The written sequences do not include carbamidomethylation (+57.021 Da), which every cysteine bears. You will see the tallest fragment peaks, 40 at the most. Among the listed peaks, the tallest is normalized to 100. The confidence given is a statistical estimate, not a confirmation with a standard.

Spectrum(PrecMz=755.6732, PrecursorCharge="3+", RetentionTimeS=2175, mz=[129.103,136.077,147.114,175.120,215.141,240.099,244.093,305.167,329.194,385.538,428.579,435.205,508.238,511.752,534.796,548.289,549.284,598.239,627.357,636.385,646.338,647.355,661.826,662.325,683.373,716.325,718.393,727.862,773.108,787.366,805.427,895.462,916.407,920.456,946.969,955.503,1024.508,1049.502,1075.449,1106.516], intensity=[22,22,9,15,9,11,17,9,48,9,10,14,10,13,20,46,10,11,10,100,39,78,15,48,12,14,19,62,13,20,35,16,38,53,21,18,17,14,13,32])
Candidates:
* KSEQDQAENEGEDSAVLMER | very high, 99%
Calculated mass: 2263.9863 Da
Matched intensity: 38%
Bond coverage: 12 of 19
Neutral mass: 2263.998 Da
Explained peaks: {"175.12": "y1", "435.21": "y3", "548.29": "y4", "647.36": "y5", "716.33": "b6", "718.39": "y6", "787.37": "b7", "805.43": "y7", "916.41": "b8", "920.46": "y8", "1049.50": "y9", "1106.52": "y10"}

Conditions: Sample source (organism): Homo sapiens. The fragmentation method was HCD.